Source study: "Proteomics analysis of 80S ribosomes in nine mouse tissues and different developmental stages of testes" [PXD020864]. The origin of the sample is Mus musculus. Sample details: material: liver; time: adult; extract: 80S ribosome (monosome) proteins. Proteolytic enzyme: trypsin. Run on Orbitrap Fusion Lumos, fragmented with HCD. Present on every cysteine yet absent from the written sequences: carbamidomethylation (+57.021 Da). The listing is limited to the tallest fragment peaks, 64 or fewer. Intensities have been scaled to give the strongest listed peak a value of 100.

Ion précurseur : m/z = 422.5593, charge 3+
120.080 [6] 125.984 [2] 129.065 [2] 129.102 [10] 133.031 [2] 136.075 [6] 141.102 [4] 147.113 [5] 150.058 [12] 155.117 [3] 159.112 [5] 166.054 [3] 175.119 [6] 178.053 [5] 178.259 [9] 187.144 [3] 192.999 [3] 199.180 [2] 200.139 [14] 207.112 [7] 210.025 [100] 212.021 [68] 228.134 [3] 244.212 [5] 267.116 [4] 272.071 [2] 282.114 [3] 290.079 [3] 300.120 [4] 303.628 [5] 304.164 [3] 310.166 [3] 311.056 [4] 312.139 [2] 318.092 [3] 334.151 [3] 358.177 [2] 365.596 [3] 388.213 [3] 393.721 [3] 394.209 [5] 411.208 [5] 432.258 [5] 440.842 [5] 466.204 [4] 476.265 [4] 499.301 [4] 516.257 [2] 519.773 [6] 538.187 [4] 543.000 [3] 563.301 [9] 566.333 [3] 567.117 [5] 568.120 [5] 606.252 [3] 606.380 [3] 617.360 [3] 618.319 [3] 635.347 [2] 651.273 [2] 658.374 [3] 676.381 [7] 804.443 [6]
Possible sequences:
#1 NISFQIMKER (high)
Molecular formula: C55H92N16O16S
Error: -2.9 ppm
Matched intensity: 18%
Bonds covered: 8 of 9
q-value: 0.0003
Protein: Sulfotransferase 2A8 (Sult2a8, Q8BGL3)
Location: 217-226
Labelled peaks: 120.080: imm F, 175.119: y1, 200.139: a2, 228.134: b2, 304.164: y2, 393.721: y6-H2O^2, 394.209: y6-NH3^2, 432.258: y3, 476.265: y7^2, 519.773: y8^2, 563.301: y4, 658.374: y5-H2O, 676.381: y5, 804.443: y6